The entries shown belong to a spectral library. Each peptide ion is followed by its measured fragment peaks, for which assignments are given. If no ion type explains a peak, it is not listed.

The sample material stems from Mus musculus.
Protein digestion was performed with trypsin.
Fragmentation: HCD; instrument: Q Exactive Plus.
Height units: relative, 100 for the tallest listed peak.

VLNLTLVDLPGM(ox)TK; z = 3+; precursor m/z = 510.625
(129.102, 22) (y1-H2O+)
(130.086, 10) (y1-NH3+)
(147.112, 15) (y1+)
(185.165, 20) (a2+)
(213.159, 15) (b2+)
(243.138, 10) (y5-CH4SO++)
(275.139, 32) (y5++)
(302.117, 10) (internal PGM(ox))
(327.202, 22) (b3+)
(388.220, 10) (y4-CH4SO+)
(452.216, 15) (y4+)
(485.271, 63) (y5-CH4SO+)
(523.326, 18) (b5-H2O+)
(541.336, 12) (b5+)
(549.269, 100) (y5+)
(636.410, 17) (b6-H2O+)
(662.352, 12) (y6+)
(777.378, 15) (y7+)
Posterior probability: 99%